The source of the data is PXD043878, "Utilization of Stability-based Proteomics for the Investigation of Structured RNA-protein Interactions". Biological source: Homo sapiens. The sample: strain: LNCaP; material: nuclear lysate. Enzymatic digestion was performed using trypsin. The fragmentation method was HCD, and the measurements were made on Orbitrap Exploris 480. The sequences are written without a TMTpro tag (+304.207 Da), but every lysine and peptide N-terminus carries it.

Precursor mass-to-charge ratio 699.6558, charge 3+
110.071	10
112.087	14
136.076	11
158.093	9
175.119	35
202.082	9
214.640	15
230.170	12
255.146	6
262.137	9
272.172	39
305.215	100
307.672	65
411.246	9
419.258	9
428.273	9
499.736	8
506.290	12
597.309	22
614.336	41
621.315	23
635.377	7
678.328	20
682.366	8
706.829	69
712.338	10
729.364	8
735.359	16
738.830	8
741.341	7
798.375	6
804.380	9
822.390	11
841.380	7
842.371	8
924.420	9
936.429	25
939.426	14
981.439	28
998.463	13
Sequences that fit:
- GGSN[Deamidated]GGSNVGM[Oxidation]EDGERPR (0.99)
Chemical formula: C75[13C]7H134N26[15N]2O34S
Monoisotopic mass: 2095.9513 Da
Precursor error: -2.8 ppm
Bonds covered: 11 of 17
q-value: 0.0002
Taxon: Homo sapiens
Neutral mass: 2095.946 Da
Order not shown by the fragments: G1-G2, V9-E12, G14-E15
What each peak is: 175.119 = y1, 272.172 = y2, 428.273 = y3, 214.640 = y3++, 614.336 = y5, 307.672 = y5++, 729.364 = y6, 738.830 = y14++, 419.258 = b2, 506.290 = b3, 621.315 = b4, 735.359 = b6, 822.390 = b7, 936.429 = b8, 158.093 = y1-NH3, 255.146 = y2-NH3, 411.246 = y3-NH3, 597.309 = y5-NH3, 712.338 = y6-NH3, 841.380 = y7-NH3, 998.463 = y9-CH4SO, 706.829 = y14-CH4SO++, 804.380 = b7-H2O, 678.328 = parent-CH4SO+++, 202.082 = int. SN, 112.087 = imm R-NH3, 305.215 = intact tag